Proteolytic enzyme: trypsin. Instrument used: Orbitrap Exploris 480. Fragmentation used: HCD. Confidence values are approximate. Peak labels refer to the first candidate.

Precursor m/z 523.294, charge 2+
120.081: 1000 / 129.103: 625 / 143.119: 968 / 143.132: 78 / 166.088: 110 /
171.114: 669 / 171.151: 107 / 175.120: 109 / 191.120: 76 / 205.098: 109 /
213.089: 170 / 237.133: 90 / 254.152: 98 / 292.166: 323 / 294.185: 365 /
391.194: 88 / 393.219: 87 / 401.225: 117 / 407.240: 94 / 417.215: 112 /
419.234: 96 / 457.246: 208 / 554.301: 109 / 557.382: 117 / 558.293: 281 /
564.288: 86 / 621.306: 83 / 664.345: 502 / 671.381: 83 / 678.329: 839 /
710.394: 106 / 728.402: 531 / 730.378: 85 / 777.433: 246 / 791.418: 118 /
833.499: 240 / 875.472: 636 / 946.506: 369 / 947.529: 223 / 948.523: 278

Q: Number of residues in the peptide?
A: It contains 9 residues.

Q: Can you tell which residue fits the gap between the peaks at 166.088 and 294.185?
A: The residue mass of lysine (K) is 128.095, which matches the gap of 128.097.

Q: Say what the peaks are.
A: 166.088 = y1 | 294.185 = y2 | 457.246 = y3 | 558.293 = y4 | 671.381 = y5 | 728.402 = y6 | 875.472 = y7 | 946.506 = y8 | 171.114 = b2 | 710.394 = y6-H2O | 143.119 = a2 | 205.098 = FG internal | 292.166 = YK internal | 419.234 = FGLT internal | 120.081 = imm(F)

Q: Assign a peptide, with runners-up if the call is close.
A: VAFGLTYKF, probability 0.99

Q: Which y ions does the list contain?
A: y1, y2, y3, y4, y5, y6, y7 and y8.

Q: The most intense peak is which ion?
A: m/z 120.081: imm(F), the immonium ion of phenylalanine.

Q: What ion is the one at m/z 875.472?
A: At m/z 875.472 the ion is y7, which denotes the last 7 residues (FGLTYKF), charge 1+.

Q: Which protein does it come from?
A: Outer membrane homotrimeric porin (C3Y92_17125, A0A4P6HRK6, Solidesulfovibrio carbinolicus), residues 481 to 489; it is shared, with other genes numbering 3.